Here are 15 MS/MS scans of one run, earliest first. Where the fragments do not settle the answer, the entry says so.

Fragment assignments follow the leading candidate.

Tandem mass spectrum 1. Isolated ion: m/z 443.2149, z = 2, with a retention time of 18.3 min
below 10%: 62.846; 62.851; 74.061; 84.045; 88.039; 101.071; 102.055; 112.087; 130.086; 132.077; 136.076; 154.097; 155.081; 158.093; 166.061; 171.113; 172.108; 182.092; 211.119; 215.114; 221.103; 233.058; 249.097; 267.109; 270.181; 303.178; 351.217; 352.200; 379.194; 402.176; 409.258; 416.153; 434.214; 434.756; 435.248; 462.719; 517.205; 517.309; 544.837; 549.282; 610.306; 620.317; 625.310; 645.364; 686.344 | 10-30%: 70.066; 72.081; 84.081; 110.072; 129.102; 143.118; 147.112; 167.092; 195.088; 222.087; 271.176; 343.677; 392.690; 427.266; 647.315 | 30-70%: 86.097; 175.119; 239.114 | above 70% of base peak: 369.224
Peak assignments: 175.119 y1, 369.224 y3, 647.315 y5, 392.690 y6^2, 239.114 b2, 402.176 b3, 517.205 b4, 158.093 y1-NH3, 352.200 y3-NH3, 221.103 b2-H2O, 74.061 a1, 211.119 a2, 416.153 internal HYD, 70.066 P immonium, 88.039 D immonium, 110.072 H immonium, 112.087 R-NH3 immonium, 136.076 Y immonium
Putative IDs:
#1 THYDPPR - near certain, 99%
PTMs: none
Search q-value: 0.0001
Observed mass: 884.415 Da

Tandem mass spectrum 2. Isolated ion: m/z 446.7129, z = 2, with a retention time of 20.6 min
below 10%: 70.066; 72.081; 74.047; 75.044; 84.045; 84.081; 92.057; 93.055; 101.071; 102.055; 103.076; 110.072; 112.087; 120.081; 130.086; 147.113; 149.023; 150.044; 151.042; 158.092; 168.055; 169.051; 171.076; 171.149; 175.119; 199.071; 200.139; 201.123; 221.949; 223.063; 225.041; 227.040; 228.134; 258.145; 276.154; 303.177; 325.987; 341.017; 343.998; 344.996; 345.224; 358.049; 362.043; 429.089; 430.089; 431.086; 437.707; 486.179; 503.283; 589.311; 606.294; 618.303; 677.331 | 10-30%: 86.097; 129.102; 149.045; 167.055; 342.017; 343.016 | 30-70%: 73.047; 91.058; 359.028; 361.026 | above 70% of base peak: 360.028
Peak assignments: 147.113 y1, 276.154 y2, 503.283 y4, 606.294 y5, 677.331 y6, 129.102 y1-H2O, 130.086 y1-NH3, 258.145 y2-H2O, 199.071 b2-NH3, 486.179 b5-H2O, 101.071 a1, 437.707 precursor-H2O^2, 84.045 E-H2O immonium, 84.081 K-NH3 immonium, 86.097 L/I immonium, 102.055 E immonium
Putative IDs:
#1 QSACNLEK - very likely, 90%
PTMs: none
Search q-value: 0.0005
Observed mass: 891.411 Da

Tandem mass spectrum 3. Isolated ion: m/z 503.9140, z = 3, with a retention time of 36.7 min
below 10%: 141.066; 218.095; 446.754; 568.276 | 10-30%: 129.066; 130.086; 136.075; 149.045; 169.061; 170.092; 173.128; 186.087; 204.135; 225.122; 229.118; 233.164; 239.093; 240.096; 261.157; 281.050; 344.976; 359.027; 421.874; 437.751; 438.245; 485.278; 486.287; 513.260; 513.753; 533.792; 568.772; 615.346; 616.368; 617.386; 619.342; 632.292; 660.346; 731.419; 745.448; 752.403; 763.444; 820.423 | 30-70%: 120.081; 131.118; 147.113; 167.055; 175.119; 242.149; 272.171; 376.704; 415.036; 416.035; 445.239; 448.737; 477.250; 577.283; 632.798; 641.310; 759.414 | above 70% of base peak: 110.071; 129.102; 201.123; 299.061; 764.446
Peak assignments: 175.119 y1, 448.737 y7^2, 513.260 y8^2, 577.283 y9^2, 641.310 y10^2, 229.118 b2, 568.276 y9-H2O^2, 568.772 y9-NH3^2, 632.798 y10-NH3^2, 201.123 a2, 136.075 Y immonium
Putative IDs:
#1 DLQQEAETYRTR - very likely, 90%
PTMs: none
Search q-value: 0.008
Observed mass: 1508.720 Da

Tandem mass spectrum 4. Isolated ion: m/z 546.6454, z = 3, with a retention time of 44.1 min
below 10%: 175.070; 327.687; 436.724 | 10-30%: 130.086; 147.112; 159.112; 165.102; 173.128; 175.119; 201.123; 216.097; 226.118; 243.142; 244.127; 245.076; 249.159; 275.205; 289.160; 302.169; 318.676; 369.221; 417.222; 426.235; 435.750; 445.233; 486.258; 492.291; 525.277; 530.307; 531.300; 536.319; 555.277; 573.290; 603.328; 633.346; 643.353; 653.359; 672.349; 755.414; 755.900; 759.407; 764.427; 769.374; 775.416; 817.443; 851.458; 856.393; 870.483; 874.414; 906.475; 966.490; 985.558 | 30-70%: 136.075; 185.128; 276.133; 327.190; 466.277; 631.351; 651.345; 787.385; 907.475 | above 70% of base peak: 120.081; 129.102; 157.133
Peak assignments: 147.112 y1, 775.416 y7, 985.558 y9, 755.414 y14^2, 327.190 b6^2, 129.102 y1-H2O, 130.086 y1-NH3, 870.483 y8-H2O, 435.750 y8-H2O^2, 318.676 b6-NH3^2
Putative IDs:
#1 KGPRVDPLETELGVK - very likely, 90%
PTMs: none
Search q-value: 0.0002
Observed mass: 1636.914 Da
Probably co-isolated: AIFQTIQNR/2 at m/z 545.80, with 175.119 y1, 185.128 b2, 289.160 y2, 417.222 y3, 631.351 y5, 759.407 y6, 906.475 y7

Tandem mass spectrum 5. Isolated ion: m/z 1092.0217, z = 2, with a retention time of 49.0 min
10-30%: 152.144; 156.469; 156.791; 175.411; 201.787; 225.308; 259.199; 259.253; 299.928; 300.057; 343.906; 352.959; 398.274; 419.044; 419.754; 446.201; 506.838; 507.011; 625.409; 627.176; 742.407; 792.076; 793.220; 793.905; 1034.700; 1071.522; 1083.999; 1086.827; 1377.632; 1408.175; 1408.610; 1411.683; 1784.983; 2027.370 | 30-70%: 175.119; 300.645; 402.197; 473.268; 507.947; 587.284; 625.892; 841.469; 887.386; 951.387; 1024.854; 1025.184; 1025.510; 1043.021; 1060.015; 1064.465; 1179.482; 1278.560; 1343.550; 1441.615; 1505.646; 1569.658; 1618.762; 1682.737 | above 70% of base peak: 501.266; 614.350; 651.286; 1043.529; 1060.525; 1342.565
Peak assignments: 175.119 y1, 651.286 y6, 951.387 y9, 1064.465 y10, 1179.482 y11, 1342.565 y12, 1441.615 y13, 402.197 b4, 501.266 b5, 614.350 b6, 742.407 b7, 841.469 b8, 587.284 y6-CH4SO, 1278.560 y12-CH4SO, 1377.632 y13-CH4SO, 473.268 a5, 1060.015 precursor-CH4SO^2, 398.274 internal KGVI, 1060.525 precursor-CH4SO^2 isotope
Putative IDs:
#1 SEKGVIQVYDLGQDGQGM(+15.99)SR - near certain, 99%
PTMs: oxidation on M18
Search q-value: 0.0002
Observed mass: 2182.029 Da

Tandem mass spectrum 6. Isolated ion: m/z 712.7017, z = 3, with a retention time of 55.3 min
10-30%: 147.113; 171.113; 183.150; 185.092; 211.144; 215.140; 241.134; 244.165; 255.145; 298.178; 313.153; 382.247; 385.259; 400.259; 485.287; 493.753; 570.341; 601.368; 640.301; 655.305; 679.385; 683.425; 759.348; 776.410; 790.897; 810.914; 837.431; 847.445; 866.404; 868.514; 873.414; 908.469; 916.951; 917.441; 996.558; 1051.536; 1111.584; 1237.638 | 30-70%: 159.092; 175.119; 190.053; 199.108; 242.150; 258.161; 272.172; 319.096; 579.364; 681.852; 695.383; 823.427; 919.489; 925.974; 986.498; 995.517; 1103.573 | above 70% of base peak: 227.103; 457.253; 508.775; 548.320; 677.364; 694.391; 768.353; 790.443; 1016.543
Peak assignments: 147.113 y1, 579.364 y4, 694.391 y5, 823.427 y6, 986.498 y7, 493.753 y7^2, 925.974 y17^2, 1051.536 b11, 677.364 y5-NH3, 258.161 a2, 159.092 W immonium
Putative IDs:
#1 WVGTIHGAAGTVYEDLRYK - very likely, 90%
PTMs: none
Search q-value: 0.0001
Observed mass: 2135.083 Da
Probably co-isolated: GIAADGANALLPANR/2 at m/z 712.39, with 171.113 b2, 175.119 y1, 242.150 b3, 457.253 y4, 570.341 y5, 683.425 y6, 996.558 y10, 1111.584 y11

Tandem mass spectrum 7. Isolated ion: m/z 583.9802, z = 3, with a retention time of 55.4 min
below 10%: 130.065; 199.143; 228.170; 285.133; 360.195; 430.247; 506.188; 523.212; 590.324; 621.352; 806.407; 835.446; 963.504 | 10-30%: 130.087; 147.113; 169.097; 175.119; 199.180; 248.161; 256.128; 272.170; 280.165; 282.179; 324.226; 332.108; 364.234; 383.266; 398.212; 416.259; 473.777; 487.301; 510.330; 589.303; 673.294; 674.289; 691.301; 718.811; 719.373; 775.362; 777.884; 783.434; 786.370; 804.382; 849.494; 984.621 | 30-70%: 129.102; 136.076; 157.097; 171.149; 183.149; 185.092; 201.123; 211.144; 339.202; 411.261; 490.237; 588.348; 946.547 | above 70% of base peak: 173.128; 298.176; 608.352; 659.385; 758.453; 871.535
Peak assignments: 147.113 y1, 398.212 y4, 608.352 y6, 849.494 y8, 946.547 y9, 473.777 y9^2, 523.212 b5, 691.301 b7, 804.382 b8, 129.102 y1-H2O, 130.087 y1-NH3, 360.195 y7-NH3^2, 506.188 b5-NH3, 673.294 b7-H2O, 786.370 b8-H2O, 256.128 internal SPA, 282.179 internal PAL, 324.226 internal LPL, 339.202 internal PLQ, 136.076 Y immonium
Putative IDs:
#1 QGSYSPALPLQPLGGHK - very likely, 90%
PTMs: none
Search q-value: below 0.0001
Observed mass: 1748.919 Da
Probably co-isolated: SPILVATAVAAR/2 at m/z 584.86, with 175.119 y1, 185.092 b2, 298.176 b3, 411.261 b4, 416.259 y4, 487.301 y5, 510.330 b5, 588.348 y6, 659.385 y7, 758.453 y8, 871.535 y9, 984.621 y10

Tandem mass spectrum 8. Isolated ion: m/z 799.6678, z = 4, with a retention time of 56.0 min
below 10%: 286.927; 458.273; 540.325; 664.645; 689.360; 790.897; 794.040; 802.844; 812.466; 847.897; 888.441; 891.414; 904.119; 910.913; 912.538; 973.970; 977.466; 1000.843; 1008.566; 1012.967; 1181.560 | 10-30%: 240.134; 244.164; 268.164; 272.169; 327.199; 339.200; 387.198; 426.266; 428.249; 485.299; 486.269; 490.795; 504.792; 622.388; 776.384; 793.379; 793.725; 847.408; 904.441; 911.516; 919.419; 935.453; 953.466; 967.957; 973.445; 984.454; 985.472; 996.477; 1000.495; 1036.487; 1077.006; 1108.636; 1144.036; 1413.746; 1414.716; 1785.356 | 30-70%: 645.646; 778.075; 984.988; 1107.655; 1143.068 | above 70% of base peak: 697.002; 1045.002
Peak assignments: 485.299 y5, 847.408 y17^2, 919.419 y19^2, 967.957 y20^2, 645.646 y20^3, 996.477 y21^2, 664.645 y21^3, 1045.002 y22^2, 697.002 y22^3, 1143.068 y24^2, 904.119 y28^3, 1000.495 y31^3, 268.164 b3, 339.200 b4, 486.269 b5, 812.466 b8, 911.516 b9, 1008.566 b10, 504.792 b10^2, 1107.655 b11, 904.441 b28^3, 910.913 y19-NH3^2, 1036.487 y22-NH3^2, 458.273 a5, 240.134 internal PAA, 327.199 internal PTK, 387.198 internal PAAF, 426.266 internal PTKV, 622.388 internal PTKVPV
Putative IDs:
#1 VPAAFPTKVPVPGPGSGGNGPEREGPEEPGLAK - very likely, 90%
PTMs: none
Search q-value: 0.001
Observed mass: 3194.642 Da

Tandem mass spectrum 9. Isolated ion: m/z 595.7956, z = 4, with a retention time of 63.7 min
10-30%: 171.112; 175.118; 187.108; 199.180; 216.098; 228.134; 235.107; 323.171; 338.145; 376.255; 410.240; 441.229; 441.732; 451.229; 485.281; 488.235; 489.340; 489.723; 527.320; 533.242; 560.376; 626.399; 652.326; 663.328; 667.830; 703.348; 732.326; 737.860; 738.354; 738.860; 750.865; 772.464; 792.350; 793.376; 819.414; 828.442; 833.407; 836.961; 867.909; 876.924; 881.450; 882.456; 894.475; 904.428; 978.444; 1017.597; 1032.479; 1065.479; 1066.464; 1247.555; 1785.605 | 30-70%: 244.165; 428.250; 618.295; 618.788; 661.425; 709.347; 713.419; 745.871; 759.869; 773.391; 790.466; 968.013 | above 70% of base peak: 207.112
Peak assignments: 175.118 y1, 663.328 y5, 978.444 y7, 489.723 y7^2, 1065.479 y8, 533.242 y8^2, 618.295 y10^2, 667.830 y11^2, 703.348 y12^2, 738.860 y13^2, 338.145 b3, 451.229 b4, 323.171 b6^2, 773.391 b8, 904.428 b9, 488.235 b10^2, 228.134 internal AVG
Putative IDs:
#1 EAHLPPGAMAAVGLSWEECKQR - near certain, 99%
PTMs: none
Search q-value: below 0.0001
Observed mass: 2379.153 Da

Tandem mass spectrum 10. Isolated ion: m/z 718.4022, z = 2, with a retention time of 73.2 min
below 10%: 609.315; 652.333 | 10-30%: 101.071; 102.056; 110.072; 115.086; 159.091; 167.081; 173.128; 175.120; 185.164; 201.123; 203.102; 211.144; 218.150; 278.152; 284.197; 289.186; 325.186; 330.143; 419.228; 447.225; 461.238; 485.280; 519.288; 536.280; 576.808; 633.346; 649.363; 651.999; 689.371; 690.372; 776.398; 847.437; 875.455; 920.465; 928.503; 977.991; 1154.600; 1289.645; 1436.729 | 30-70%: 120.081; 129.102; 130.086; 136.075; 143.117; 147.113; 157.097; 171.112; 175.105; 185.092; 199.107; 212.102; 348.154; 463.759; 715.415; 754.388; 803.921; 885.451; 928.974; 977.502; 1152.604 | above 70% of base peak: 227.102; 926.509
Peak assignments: 147.113 y1, 278.152 y2, 519.288 y4, 715.415 y6, 926.509 y8, 463.759 y8^2, 1152.604 y10, 576.808 y10^2, 633.346 y11^2, 171.112 b2, 284.197 b3, 129.102 y1-H2O, 130.086 y1-NH3, 143.117 a2, 325.186 internal PVQ, 536.280 internal PNPVQ, 649.363 internal PNPVQI, 101.071 Q immonium, 102.056 E immonium
Putative IDs:
#1 GLLPEPNPVQIMK - near certain, 99%
PTMs: none
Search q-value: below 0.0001
Observed mass: 1434.790 Da

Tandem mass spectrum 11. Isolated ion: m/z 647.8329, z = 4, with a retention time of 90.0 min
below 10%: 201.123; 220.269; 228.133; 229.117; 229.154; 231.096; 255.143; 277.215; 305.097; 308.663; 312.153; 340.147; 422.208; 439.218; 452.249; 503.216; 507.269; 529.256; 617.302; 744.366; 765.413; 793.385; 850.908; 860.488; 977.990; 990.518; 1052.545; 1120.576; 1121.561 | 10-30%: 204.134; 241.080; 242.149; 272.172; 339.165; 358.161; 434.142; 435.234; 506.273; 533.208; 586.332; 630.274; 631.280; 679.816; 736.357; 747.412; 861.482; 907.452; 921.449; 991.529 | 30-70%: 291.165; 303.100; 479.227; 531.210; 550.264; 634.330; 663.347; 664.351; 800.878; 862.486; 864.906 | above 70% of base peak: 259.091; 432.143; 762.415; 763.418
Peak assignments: 272.172 y2, 435.234 y3, 506.273 y4, 634.330 y5, 747.412 y6, 860.488 y7, 679.816 b12^2, 736.357 b13^2, 800.878 b14^2, 864.906 b15^2, 921.449 b16^2, 977.990 b17^2, 255.143 y2-NH3, 617.302 y5-NH3
Putative IDs:
#1 SEEDRNRDLATALEQLLQAYPR - very likely, 90%
PTMs: none
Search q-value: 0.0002
Observed mass: 2587.302 Da

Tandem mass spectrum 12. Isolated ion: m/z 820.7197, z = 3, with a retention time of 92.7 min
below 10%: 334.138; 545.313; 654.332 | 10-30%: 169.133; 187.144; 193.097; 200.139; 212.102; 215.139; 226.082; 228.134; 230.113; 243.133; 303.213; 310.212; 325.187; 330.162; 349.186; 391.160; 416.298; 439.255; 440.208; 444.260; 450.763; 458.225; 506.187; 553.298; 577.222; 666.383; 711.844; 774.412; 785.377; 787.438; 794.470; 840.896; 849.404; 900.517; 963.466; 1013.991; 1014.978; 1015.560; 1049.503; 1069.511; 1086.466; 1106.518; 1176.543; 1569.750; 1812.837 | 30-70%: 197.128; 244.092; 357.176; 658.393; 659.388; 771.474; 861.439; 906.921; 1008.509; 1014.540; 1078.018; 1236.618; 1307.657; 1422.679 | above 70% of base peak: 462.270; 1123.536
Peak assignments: 1176.543 y10, 1086.466 b10
Putative IDs:
#1 (+42.01)-AQHFSLAACDVVGFDLDHTLCR - toss-up, 60%
#2 none of these - toss-up, 40%
Observed mass: 2459.137 Da
Probably co-isolated: GYKIPVIENLGATLDQFDAIDFSDNEIRK/4 at m/z 821.17, with 303.213 y2, 349.186 b3, 416.298 y3, 462.270 b4, 658.393 b6, 659.388 y5, 771.474 b7, 774.412 y6, 861.439 y7, 900.517 b8, 1008.509 y8, 1123.536 y9, 1236.618 y10, 1307.657 y11, 1422.679 y12, 1569.750 y13, 1812.837 y15

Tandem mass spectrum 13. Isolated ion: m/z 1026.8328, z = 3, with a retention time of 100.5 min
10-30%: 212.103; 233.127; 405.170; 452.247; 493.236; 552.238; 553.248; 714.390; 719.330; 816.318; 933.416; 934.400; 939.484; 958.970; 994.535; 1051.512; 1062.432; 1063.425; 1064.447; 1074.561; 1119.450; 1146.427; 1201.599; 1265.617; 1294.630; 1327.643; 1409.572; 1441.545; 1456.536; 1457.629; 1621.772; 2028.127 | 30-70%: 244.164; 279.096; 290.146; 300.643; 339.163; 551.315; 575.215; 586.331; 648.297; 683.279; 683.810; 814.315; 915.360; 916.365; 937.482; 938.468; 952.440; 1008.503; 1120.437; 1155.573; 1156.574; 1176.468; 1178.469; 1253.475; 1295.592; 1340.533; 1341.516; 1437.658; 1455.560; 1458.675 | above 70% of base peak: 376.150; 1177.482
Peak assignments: 244.164 y2, 1074.561 y9, 1294.630 y11, 952.440 b9, 1051.512 b10, 1295.592 b12, 648.297 b12^2, 683.810 b13^2, 1437.658 b14, 719.330 b14^2, 1621.772 b16
Putative IDs:
#1 ADIIHACDIVEDAAIAYGYNNIQM(+15.99)TLPK - very likely, 90%
PTMs: oxidation on M24
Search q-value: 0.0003
Observed mass: 3077.477 Da

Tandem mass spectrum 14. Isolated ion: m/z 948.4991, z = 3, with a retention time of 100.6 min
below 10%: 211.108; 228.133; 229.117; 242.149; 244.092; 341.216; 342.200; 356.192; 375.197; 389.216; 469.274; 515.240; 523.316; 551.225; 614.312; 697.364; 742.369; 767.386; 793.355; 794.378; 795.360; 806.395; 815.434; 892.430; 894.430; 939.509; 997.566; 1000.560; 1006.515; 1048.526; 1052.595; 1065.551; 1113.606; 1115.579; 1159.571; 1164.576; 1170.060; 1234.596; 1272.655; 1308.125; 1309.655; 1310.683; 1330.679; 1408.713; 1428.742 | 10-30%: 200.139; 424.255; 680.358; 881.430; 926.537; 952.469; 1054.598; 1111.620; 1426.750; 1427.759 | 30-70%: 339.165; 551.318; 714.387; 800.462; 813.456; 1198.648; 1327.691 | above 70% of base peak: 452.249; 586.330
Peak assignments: 800.462 y7, 244.092 b2, 1159.571 b10, 1272.655 b11, 586.330 y5-H2O, 742.369 b13-NH3^2
Putative IDs:
#1 NESSPIRFDILLDDLDTVPVSTLQR - toss-up, 60%
#2 none of these - toss-up, 40%
Observed mass: 2842.475 Da

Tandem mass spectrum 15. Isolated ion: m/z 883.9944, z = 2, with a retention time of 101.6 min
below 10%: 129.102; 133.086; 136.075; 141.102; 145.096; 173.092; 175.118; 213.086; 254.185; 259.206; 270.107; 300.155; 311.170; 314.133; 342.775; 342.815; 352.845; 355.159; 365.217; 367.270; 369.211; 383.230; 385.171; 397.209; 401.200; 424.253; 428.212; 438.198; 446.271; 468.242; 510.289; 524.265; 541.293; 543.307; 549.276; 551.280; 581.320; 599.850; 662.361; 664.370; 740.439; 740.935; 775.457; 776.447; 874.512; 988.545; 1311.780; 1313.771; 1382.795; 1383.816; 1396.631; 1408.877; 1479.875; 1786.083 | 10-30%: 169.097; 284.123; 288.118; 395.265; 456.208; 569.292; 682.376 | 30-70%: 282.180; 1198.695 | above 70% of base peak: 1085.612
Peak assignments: 175.118 y1, 446.271 y4, 549.276 y5, 662.361 y6, 874.512 y8, 1085.612 y10, 543.307 y10^2, 1198.695 y11, 599.850 y11^2, 1311.780 y12, 1479.875 y14, 740.439 y14^2, 173.092 b2, 288.118 b3, 385.171 b4, 456.208 b5, 569.292 b6, 682.376 b7, 270.107 b3-H2O, 438.198 b5-H2O, 551.280 b6-H2O, 664.370 b7-H2O, 145.096 a2, 428.212 a5, 541.293 a6, 141.102 internal PA-CO, 169.097 internal PA, 213.086 internal DP, 282.180 internal PAI, 284.123 internal ADP, 311.170 internal PNV, 355.159 internal ADPA, 395.265 internal PAIL, 397.209 internal DPAI, 424.253 internal LPNV, 740.935 y14^2 isotope
Putative IDs:
#1 TADPAILPNVLICLASR - near certain, 99%
PTMs: none
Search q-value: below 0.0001
Observed mass: 1765.974 Da

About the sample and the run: The sample originates from Homo sapiens. The sample: strain: HEK293; material: cell lysate; extract: GFP-Trap affinity pull-down. The protease used was trypsin. The measurements used Q Exactive HF-X as the mass spectrometer and HCD for fragmentation.